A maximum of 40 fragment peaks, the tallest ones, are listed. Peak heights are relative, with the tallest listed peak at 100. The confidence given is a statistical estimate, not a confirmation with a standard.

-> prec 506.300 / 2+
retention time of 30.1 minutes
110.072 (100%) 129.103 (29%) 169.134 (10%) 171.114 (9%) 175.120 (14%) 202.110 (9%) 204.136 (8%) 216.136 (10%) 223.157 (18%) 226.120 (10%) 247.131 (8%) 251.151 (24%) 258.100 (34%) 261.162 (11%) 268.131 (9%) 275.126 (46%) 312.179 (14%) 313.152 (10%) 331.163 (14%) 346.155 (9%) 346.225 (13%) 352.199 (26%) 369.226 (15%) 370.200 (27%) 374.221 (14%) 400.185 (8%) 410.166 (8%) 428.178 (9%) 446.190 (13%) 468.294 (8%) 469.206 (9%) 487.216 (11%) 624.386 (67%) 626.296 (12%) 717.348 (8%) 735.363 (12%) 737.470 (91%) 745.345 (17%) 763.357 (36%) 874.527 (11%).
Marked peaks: 175.120 [y1], 369.226 [y3], 468.294 [y4], 624.386 [y6], 737.470 [y7], 874.527 [y8], 275.126 [b2], 352.199 [y3-NH3], 370.200 [b3-H2O], 247.131 [a2], 171.114 [int(LG)], 223.157 [int(HL-CO)], 251.151 [int(HL)], 110.072 [immonium H]
Likeliest peptide: HHLGVVPPR (confidence 99%)
Modified residues: none | Protein's organism: Homo sapiens | Stretches of unproven order: G4-V5

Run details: Sample from Homo sapiens. The peptide ions were fragmented by HCD.